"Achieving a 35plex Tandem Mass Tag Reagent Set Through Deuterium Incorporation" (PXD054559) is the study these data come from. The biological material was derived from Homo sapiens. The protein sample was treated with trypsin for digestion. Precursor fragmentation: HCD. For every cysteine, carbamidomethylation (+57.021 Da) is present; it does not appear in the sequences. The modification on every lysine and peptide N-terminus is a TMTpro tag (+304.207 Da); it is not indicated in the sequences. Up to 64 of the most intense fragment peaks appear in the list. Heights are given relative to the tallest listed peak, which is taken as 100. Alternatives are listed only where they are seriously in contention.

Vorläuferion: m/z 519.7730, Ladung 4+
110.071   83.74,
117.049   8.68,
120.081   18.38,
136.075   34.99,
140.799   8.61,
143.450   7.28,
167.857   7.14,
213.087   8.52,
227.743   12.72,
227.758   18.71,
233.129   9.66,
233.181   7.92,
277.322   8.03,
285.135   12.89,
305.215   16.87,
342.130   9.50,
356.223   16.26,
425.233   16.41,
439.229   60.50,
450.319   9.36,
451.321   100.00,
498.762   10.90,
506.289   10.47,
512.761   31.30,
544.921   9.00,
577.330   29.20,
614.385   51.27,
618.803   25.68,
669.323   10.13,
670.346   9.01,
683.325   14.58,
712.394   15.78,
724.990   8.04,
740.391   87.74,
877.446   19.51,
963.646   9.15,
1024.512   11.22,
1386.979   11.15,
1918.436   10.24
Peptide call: SNAYHFPDEPYK (confidence 99%)
Chemical formula: C84[13C]14H140N18[15N]4O27 | Mass error: +0.9 ppm | Explained intensity: 77% | Cleavages seen: 9 of 11 | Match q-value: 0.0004 | Protein match: Ufm1-specific protease 2 (UFSP2, Q9NUQ7) | Location: 246-257 | Organism: Homo sapiens | Precursor neutral mass: 2075.063 Da | Stretches of unproven order: S1-N2, P7-D8
Peak labels: 110.071 = immonium H | 120.081 = immonium F | 136.075 = immonium Y | 213.087 = int PD | 285.135 = int HF | 305.215 = whole tag | 342.130 = int PDE | 356.223 = y3(2+) | 439.229 = b5(2+) | 451.321 = y1 | 506.289 = b2 | 512.761 = b6(2+) | 577.330 = b3 | 614.385 = y2 | 618.803 = b8(2+) | 683.325 = b9(2+) | 712.394 = a4 | 740.391 = b4 | 877.446 = b5 | 1024.512 = b6